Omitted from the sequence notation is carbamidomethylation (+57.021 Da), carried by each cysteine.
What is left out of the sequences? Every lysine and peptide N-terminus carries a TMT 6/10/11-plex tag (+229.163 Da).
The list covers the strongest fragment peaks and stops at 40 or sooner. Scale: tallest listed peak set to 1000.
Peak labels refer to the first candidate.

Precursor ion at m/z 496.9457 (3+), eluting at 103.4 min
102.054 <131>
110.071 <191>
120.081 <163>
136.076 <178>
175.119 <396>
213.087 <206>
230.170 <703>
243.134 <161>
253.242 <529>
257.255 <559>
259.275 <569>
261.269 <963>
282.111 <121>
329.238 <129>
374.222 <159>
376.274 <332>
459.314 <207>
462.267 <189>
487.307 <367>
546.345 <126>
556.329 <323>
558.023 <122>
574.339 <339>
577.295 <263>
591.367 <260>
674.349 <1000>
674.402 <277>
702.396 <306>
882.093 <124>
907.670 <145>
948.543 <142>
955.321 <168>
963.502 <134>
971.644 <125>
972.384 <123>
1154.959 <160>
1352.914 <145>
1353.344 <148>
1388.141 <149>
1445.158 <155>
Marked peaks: 674.35 (y6), 230.17 (tag ion), 175.12 (y1), 487.31 (b3), 574.34 (b4), 556.33 (b4-18), 702.40 (b5), 674.40 (a5), 577.30 (y5), 459.31 (a3), 462.27 (y4), 374.22 (b2), 546.35 (a4)
Likeliest peptide: GSLSQLPDSVTR
Chance of being right: 0.99
Mods: only the fixed ones | Error: +0.4 ppm | Explained intensity: 42% | Bond coverage: 8 of 11 | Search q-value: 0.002 | Neutral mass: 1487.815 Da | Residues whose order the peaks leave open: G1-S2, S9-T11

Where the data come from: The material is from Mytilus galloprovincialis. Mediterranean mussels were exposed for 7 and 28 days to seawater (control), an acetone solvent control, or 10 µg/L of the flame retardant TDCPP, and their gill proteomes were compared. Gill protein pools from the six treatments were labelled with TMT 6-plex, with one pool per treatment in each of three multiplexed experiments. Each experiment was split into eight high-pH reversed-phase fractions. Experimental condition: run type: fraction series; material: gills; mixed conditions: control, solvent control (acetone) and TDCPP 10 µg/L at 7 and 28 days; extract: high pH reversed-phase peptide fraction; fraction: fraction 4. Proteins were proteolysed with trypsin. The peptides were measured on LTQ Orbitrap Elite.